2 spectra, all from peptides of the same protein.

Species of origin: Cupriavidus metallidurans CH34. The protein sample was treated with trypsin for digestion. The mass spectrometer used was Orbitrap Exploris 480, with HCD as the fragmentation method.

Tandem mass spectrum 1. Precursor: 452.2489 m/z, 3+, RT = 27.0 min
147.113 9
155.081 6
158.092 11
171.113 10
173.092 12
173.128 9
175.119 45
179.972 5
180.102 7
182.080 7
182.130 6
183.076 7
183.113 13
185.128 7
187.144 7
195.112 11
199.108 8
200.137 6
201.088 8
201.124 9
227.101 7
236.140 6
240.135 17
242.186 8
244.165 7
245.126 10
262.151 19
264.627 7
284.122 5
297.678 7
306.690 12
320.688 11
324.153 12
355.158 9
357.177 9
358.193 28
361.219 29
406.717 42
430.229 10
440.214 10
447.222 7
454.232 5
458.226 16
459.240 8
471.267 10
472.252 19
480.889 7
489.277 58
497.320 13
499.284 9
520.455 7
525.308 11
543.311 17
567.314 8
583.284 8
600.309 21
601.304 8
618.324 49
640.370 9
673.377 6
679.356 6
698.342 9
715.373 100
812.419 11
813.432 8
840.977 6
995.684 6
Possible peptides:
* LKEATPPEQVSR | very high, 99%
Fragment annotation: 155.081 internal AT-H2O, 158.092 y1-NH3, 171.113 internal TP-CO, 173.092 internal AT, 175.119 y1, 183.076 internal EA-H2O, 195.112 internal PP, 199.108 internal TP, 201.088 internal EA, 227.101 internal PE, 236.140 y4-H2O^2, 242.186 b2, 245.126 y2-NH3, 262.151 y2, 320.688 b6^2, 324.153 internal PPE, 357.177 internal EQV, 358.193 y6^2, 361.219 y3, 406.717 y7^2, 430.229 internal KEAT, 454.232 internal PEQV, 471.267 y4-H2O, 472.252 y4-NH3, 489.277 y4, 525.308 b5-H2O, 543.311 b5, 600.309 y5-H2O, 618.324 y5, 640.370 b6, 698.342 y6-NH3, 715.373 y6, 812.419 y7

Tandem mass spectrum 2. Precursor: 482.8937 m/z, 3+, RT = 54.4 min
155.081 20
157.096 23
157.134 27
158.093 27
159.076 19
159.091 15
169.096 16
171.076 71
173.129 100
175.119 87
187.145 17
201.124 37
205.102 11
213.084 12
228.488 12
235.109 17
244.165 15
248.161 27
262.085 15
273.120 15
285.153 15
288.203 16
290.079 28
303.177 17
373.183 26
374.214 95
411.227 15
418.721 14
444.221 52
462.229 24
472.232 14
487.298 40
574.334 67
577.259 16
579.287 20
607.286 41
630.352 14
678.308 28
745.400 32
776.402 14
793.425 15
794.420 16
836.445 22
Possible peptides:
* TVC(+57.02)EYGYSLAQR | very high, 99%
Fragment annotation: 158.093 y1-NH3, 173.129 a2, 175.119 y1, 201.124 b2, 262.085 internal C(+57.02)E-CO, 290.079 internal C(+57.02)E, 303.177 y2, 374.214 y3, 487.298 y4, 574.334 y5, 776.402 y7-H2O, 794.420 y7
Probably mixed in: RTDAYFNVAYTK, 3+, precursor 483.58. Ions: 248.161 y2, 373.183 b3, 411.227 y3, 444.221 b4, 607.286 b5

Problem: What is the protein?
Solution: Cell division protein ZipA (Rmet_1427, Q1LNG6).

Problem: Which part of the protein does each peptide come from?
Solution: LKEATPPEQVSR (61-72), TVCEYGYSLAQR (378-389).

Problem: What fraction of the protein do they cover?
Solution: Out of 439 residues, 24; that is 5%.